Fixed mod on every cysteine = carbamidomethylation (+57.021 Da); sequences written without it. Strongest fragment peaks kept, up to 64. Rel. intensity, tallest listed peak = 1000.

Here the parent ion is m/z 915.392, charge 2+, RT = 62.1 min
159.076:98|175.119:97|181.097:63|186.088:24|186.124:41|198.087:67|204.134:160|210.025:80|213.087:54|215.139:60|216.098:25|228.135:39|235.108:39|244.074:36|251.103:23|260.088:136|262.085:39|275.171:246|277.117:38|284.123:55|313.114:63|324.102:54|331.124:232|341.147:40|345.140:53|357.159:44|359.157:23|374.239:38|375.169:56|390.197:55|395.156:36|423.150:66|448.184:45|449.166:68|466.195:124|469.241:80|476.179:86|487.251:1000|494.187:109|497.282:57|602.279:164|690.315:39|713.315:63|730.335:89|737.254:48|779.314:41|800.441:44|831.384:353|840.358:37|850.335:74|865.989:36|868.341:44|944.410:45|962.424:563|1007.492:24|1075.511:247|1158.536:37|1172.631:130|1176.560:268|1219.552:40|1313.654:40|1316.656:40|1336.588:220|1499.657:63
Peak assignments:
  204.134 y2 +GK
  275.171 y3 +A
  390.197 y4 +D
  487.251 y5 +P
  602.279 y6 +D
  730.335 y7 +Q
  831.384 y8 +T
  962.424 y9 +M
  1075.511 y10 +I
  1176.560 y11 +T
  1336.588 y12 +C
  1499.657 y13 +Y
  159.076 b2 +AS
  216.098 b3 +G
  331.124 b4 +D
  494.187 b5 +Y
  186.124 y2-H2O
  469.241 y5-H2O
  713.315 y7-NH3
  944.410 y9-H2O
  1158.536 y11-H2O
  198.087 b3-H2O
  313.114 b4-H2O
  476.179 b5-H2O
  737.254 b7-H2O
  850.335 b8-H2O
  466.195 a5
  213.087 DP internal
  215.139 TI internal
  244.074 CT-H2O internal
  260.088 SGD internal
  262.085 CT internal
  284.123 PDA internal
  324.102 YC internal
  341.147 QDP internal
  345.140 TQD internal
  357.159 CTI-H2O internal
  375.169 CTI internal
  423.150 SGDY internal
Proposed peptide: ASGDYCTIMTQDPDAGK
Reliability: high, 99%
Elemental formula: C74H116N20O30S2
Explained intensity: 82%
Measured neutral mass: 1828.769 Da
Residues whose order the peaks leave open: A1-S2, G16-K17

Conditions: Digest: trypsin. Spectra were acquired on Q Exactive.